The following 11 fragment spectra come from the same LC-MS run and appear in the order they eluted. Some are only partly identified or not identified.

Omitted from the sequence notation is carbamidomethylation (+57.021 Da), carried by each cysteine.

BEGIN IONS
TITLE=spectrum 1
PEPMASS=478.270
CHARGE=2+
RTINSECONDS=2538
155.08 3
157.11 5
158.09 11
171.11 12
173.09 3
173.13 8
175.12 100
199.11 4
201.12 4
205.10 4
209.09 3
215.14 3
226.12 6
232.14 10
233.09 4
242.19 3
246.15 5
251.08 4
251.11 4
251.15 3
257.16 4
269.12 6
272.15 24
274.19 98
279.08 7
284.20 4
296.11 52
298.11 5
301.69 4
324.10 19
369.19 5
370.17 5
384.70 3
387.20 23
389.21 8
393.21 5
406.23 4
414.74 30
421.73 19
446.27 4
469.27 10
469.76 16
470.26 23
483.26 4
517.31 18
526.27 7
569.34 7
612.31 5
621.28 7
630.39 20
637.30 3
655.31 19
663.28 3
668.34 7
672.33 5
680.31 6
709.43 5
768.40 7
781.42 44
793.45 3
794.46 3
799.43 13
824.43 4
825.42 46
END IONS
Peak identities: y1-H2O = 157.11; y1-NH3 = 158.09; b2 = 171.11; y1 = 175.12; y4^2 = 272.15; b3 = 284.20; y3-H2O = 369.19; y3-NH3 = 370.17; y6-NH3^2 = 384.70; y3 = 387.20; y6^2 = 393.21; y7^2 = 421.73; p-H2O^2 = 469.27; p-NH3^2 = 469.76; y4-NH3 = 526.27; b5 = 569.34; y5-NH3 = 655.31; y6-NH3 = 768.40; b7 = 781.42; y7-H2O = 824.43; y7-NH3 = 825.42
Best match: IGIERPDR
Chance of being right: 99%
Explained intensity: 46%
Organism: Ruegeria pomeroyi
Residues the ladder does not order: P6-D7

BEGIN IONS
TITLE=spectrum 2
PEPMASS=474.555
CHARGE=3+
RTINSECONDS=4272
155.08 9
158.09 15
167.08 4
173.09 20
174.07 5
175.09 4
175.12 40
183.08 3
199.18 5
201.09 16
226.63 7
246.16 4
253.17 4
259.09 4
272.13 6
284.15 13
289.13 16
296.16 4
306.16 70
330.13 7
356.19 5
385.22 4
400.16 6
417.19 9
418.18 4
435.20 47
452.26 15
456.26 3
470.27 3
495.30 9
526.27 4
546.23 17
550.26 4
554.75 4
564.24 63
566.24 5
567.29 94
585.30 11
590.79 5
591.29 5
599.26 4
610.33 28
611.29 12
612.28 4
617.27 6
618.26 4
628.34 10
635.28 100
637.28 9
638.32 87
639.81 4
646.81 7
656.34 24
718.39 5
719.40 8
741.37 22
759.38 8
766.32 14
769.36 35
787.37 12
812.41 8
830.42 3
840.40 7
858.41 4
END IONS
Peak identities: y1-NH3 = 158.09; a2 = 173.09; y1 = 175.12; b2-H2O = 183.08; b2 = 201.09; b4-H2O^2 = 226.63; EE internal = 259.09; RD internal = 272.13; b5-H2O^2 = 284.15; y2-NH3 = 289.13; b3-H2O = 296.16; y2 = 306.16; AEE internal = 330.13; LRD internal = 385.22; y3-H2O = 417.19; y3-NH3 = 418.18; y3 = 435.20; b4-H2O = 452.26; ALRD internal = 456.26; b4 = 470.27; y4-H2O = 546.23; y9^2 = 554.75; y4 = 564.24; b5-H2O = 567.29; b5 = 585.30; y10^2 = 611.29; y5-H2O = 617.27; a6 = 628.34; y5 = 635.28; b6-H2O = 638.32; y11^2 = 646.81; b6 = 656.34; a7 = 759.38; y6 = 766.32; b7-H2O = 769.36; b7 = 787.37; a8 = 830.42; b8-H2O = 840.40; b8 = 858.41
Best match: EALRDAMAEEMR
Chance of being right: 99%
Explained intensity: 83%
Organism: Ruegeria pomeroyi
Residues the ladder does not order: none

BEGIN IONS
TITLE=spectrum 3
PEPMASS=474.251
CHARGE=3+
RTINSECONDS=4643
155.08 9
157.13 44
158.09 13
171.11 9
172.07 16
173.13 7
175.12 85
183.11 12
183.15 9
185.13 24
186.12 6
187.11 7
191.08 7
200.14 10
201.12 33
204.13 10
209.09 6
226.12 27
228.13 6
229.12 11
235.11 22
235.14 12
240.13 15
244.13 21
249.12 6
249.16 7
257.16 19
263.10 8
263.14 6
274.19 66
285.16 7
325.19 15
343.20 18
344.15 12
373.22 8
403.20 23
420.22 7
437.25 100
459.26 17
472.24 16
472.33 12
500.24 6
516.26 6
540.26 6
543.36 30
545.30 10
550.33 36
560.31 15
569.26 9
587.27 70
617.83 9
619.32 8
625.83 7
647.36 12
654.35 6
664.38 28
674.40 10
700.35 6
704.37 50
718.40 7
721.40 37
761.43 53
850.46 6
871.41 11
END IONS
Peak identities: y1-NH3 = 158.09; IG internal = 171.11; GN internal = 172.07; y1 = 175.12; NL-CO internal = 200.14; VE-CO internal = 201.12; b2-H2O = 226.12; NL internal = 228.13; VE internal = 229.12; YV-CO internal = 235.14; b2 = 244.13; y2-NH3 = 257.16; YV internal = 263.14; y2 = 274.19; IGN internal = 285.16; b3-H2O = 325.19; b3 = 343.20; VED internal = 344.15; y3-NH3 = 420.22; y3 = 437.25; b4 = 472.24; y4 = 550.33; b5-H2O = 569.26; b5 = 587.27; y5 = 664.38; b6 = 700.35; y6-NH3 = 704.37; y6 = 721.40; b8 = 871.41
Best match: DKVEDIGNLYVR
Chance of being right: 99%
Explained intensity: 63%
Organism: Ruegeria pomeroyi
Residues the ladder does not order: D1-K2

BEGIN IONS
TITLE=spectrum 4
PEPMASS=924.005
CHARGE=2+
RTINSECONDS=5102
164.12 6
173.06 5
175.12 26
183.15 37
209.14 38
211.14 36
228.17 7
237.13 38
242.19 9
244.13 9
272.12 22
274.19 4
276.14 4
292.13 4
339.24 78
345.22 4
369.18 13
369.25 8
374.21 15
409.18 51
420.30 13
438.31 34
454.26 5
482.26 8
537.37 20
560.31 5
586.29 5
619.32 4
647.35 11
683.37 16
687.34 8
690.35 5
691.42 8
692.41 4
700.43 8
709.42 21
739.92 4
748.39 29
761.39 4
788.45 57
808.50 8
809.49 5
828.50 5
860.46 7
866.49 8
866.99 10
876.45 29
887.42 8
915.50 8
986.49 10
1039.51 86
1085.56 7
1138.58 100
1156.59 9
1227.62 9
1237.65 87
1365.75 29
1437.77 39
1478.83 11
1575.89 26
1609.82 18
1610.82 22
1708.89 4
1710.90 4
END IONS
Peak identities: b2 = 173.06; y1 = 175.12; PL-CO internal = 183.15; PL internal = 211.14; KV internal = 228.17; LK internal = 242.19; a3 = 244.13; b3 = 272.12; y2 = 274.19; YQ internal = 292.13; PLK internal = 339.24; y3 = 345.22; b4 = 369.18; VPLK internal = 438.31; a5 = 454.26; b5 = 482.26; PLKVV internal = 537.37; y5 = 560.31; y11^2 = 619.32; y6 = 647.35; y12^2 = 683.37; PLKVVY internal = 700.43; b7 = 709.42; y13^2 = 739.92; y7 = 748.39; y14^2 = 788.45; b8 = 808.50; y16^2 = 866.49; y16^2 M+1 = 866.99; y8 = 876.45; p-NH3^2 = 915.50; y9 = 1039.51; y10 = 1138.58; y11 = 1237.65; y12 = 1365.75; y13 = 1478.83; y14 = 1575.89
Best match: DGVPLKVVYQTSTNAVR
Chance of being right: 99%
Explained intensity: 71%
Organism: Ruegeria pomeroyi
Residues the ladder does not order: T13-N14
Likely also present: HVGDPIAAVVAETPDQAR (2+, m/z 923.48): b2 = 237.13; y3 = 374.21; b4 = 409.18; y5 = 586.29; y6 = 687.34; b7 = 690.35; b8 = 761.39; b9 = 860.46; y8 = 887.42; y9 = 986.49; y10 = 1085.56; y12 = 1227.62; y14 = 1437.77; y16 = 1609.82; y17 = 1708.89

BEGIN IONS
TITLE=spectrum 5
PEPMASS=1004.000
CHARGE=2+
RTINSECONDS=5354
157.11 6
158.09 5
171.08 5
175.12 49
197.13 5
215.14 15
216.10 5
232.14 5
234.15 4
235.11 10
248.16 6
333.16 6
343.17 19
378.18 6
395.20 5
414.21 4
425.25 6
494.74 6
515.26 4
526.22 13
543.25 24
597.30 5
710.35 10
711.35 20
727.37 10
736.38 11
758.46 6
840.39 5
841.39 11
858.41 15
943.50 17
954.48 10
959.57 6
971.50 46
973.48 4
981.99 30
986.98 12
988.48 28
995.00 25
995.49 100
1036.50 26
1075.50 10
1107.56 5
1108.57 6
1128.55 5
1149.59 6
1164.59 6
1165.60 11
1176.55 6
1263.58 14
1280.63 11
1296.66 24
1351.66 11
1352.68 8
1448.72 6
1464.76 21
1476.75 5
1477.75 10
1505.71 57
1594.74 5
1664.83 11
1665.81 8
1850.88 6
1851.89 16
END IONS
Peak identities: y1-H2O = 157.11; y1-NH3 = 158.09; y1 = 175.12; PV internal = 197.13; NT internal = 216.10; y2 = 232.14; b3 = 343.17; y3-NH3 = 378.18; y3 = 395.20; b4 = 414.21; a5 = 515.26; b5-NH3 = 526.22; b5 = 543.25; y5 = 597.30; b7-NH3 = 710.35; y6 = 711.35; b7 = 727.37; y7 = 840.39; b8-NH3 = 841.39; b8 = 858.41; a9 = 943.50; b9-NH3 = 954.48; b9 = 971.50; p-H2O^2 = 995.00; p-NH3^2 = 995.49; y9 = 1036.50; y10 = 1149.59; y11-NH3 = 1263.58; y11 = 1280.63; b12 = 1296.66; y12 = 1351.66; y13 = 1464.76; y15 = 1664.83; y17 = 1850.88
Best match: RGEAELAMLPVENTTYGR
Chance of being right: 99%
Explained intensity: 64%
Organism: Ruegeria pomeroyi
Residues the ladder does not order: G2-E3, P10-V11

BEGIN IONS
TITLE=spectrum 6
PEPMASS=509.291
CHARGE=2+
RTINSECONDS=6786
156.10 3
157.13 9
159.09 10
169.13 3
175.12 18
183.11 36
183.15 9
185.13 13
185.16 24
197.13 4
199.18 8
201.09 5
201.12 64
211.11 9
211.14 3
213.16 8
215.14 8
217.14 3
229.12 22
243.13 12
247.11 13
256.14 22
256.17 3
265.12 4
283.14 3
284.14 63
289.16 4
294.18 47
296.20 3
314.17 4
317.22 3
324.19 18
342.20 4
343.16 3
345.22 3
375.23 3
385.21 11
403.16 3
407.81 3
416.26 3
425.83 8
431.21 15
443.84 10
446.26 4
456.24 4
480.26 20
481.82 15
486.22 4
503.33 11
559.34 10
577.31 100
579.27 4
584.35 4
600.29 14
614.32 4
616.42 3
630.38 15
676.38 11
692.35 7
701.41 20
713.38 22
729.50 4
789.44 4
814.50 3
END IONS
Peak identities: imm(W) = 159.09; a2 = 201.12; b2-H2O = 211.11; b2 = 229.12; y4^2 = 289.16; y2 = 294.18; b3-H2O = 324.19; b3 = 342.20; PWF internal = 431.21; y3 = 480.26; y4 = 577.31; y5 = 676.38
Best match: EVLVPWFK
Chance of being right: 98%
Explained intensity: 40%
Organism: Ruegeria pomeroyi
Residues the ladder does not order: E1-V2, F7-K8

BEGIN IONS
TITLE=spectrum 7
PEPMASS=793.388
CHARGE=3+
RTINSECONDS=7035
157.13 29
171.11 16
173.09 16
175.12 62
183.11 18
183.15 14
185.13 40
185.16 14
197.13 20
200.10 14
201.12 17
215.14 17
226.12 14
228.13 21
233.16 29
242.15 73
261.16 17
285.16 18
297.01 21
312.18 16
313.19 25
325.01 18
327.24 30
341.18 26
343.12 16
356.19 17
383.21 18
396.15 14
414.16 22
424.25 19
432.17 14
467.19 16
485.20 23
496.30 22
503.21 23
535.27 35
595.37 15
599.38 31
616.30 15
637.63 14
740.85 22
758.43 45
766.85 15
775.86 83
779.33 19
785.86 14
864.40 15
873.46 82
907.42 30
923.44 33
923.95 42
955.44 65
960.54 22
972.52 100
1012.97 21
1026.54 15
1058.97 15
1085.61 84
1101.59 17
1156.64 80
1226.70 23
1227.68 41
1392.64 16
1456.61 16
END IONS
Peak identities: a2 = 157.13; y1 = 175.12; b2 = 185.13; b3 = 242.15; GLN internal = 285.16; PSGV internal = 341.18; AGLN internal = 356.19; y5 = 535.27; y7 = 779.33; y8 = 907.42; y17-CH4SO^2 = 923.44; y17-CH4SO^2 M+1 = 923.95; y17^2 = 955.44; y12 = 1456.61
Best match: LAGLNPSGVICEIM[Oxidation]KEDGTMAR
Chance of being right: 90%
Explained intensity: 28%
Organism: Ruegeria pomeroyi
Residues the ladder does not order: L1-A2, L4-N5, P6-I10, C11-M14, E16-D17, G18-A21

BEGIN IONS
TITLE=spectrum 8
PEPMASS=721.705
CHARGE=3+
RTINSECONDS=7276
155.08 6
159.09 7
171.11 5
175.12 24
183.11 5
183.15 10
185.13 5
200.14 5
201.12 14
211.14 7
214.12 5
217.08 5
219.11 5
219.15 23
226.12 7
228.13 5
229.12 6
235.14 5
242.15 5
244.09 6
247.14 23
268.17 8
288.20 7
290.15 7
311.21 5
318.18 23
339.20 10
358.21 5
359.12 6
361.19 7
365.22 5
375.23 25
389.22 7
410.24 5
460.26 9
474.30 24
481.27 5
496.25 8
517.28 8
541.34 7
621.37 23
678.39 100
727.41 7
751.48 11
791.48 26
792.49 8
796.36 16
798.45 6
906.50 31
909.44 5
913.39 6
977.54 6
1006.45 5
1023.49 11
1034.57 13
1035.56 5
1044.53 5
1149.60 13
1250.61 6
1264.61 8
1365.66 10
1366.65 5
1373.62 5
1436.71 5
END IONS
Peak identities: GP internal = 155.08; LG internal = 171.11; y1 = 175.12; SL-H2O internal = 183.11; PL-CO internal = 183.15; SL internal = 201.12; PL internal = 211.14; AAA internal = 214.12; TD internal = 217.08; FA internal = 219.11; a2 = 219.15; AGP internal = 226.12; DL internal = 229.12; DGA internal = 244.09; b2 = 247.14; GPL internal = 268.17; y2 = 288.20; FAA internal = 290.15; b3 = 318.18; AGPL internal = 339.20; y3-NH3 = 358.21; DDGA internal = 359.12; FAAA internal = 361.19; y3 = 375.23; b4 = 389.22; b5 = 460.26; y4 = 474.30; b6 = 517.28; y5 = 621.37; y6 = 678.39; b8 = 727.41; y7 = 791.48; b9 = 798.45; y8 = 906.50; y9 = 977.54; y10 = 1034.57; y11 = 1149.60; y12 = 1264.61; y13 = 1365.66; y14 = 1436.71
Best match: VFAAAGPLATDDGADLGFVSLR
Chance of being right: 99%
Explained intensity: 78%
Organism: Ruegeria pomeroyi
Residues the ladder does not order: V1-F2, P7-L8
Likely also present: IAFQMDPIGAVNINADSSFR (3+, m/z 722.69): b2 = 185.13; y4 = 496.25; y7 = 796.36; y8 = 909.44; y9 = 1023.49; y12 = 1250.61

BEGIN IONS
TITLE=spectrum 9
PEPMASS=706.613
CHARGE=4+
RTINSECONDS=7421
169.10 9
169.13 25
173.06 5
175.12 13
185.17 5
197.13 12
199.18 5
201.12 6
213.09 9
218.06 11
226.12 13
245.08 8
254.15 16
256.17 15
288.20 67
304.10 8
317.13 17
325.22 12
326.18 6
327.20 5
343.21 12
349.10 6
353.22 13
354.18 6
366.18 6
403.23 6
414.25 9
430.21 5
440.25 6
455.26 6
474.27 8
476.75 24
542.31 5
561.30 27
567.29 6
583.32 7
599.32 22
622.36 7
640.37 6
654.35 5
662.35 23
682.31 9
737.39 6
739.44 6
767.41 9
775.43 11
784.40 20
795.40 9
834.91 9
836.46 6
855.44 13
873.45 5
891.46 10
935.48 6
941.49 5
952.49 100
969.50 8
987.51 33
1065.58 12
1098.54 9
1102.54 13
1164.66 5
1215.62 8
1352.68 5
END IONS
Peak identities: b2 = 173.06; y1 = 175.12; PVG internal = 254.15; y2 = 288.20; b3 = 304.10; PVGV internal = 353.22; HLD internal = 366.18; y3 = 403.23; PVGVS internal = 440.25; y4 = 474.27; y5 = 561.30; y6 = 662.35; y7 = 775.43; y15^2 = 834.91; y16^2 = 891.46; y9-H2O = 969.50; y9 = 987.51; y10 = 1102.54; y11 = 1215.62; y12 = 1352.68
Best match: DGMPVGVSSLVLSTQHLDPDLTSADIR
Chance of being right: 99%
Explained intensity: 37%
Organism: Ruegeria pomeroyi
Residues the ladder does not order: D1-G2, P4-V11, S13-Q15, P19-D20
Likely also present: AALAGAGAATVDEVLMGCVLPAGQGQAPAR (4+, m/z 706.36): b3 = 256.17; b4 = 327.20; y3 = 343.21; y4 = 414.25; b6 = 455.26; y5 = 542.31; b8 = 583.32; y6 = 599.32; y8 = 784.40; y9 = 855.44; y10 = 952.49; y11 = 1065.58; b13 = 1098.54

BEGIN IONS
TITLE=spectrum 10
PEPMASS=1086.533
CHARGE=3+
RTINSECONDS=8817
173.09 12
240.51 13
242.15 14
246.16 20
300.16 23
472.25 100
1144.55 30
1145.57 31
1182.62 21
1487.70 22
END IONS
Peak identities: TA internal = 173.09; GAI internal = 242.15; y2 = 246.16; b3 = 300.16; y4 = 472.25; y11 = 1144.55; y11 M+1 = 1145.57
Best match: ADLLTAIADEIDACGGAITEIGTQESGLPEAR
Chance of being right: 60%

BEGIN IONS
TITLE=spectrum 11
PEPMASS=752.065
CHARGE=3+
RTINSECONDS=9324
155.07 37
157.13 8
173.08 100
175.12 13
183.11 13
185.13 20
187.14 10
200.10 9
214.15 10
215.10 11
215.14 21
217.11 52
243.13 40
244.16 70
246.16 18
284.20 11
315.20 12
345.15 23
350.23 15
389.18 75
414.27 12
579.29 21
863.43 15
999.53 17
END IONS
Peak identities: a2 = 215.14; b2 = 243.13; y2 = 244.16; y3 = 315.20; y4 = 414.27; y9 = 999.53
Best match: IEVAGEANGTVTIDLLEDVAPK
Chance of being right: 60%

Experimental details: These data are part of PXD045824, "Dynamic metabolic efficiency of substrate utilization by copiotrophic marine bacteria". The study's record names Alteromonas macleodii and Ruegeria pomeroyi DSS-3. The sample: strain: DSS-3; material: cells; medium: acetate. Proteins were proteolysed with trypsin. The instrument in this experiment was Orbitrap Fusion.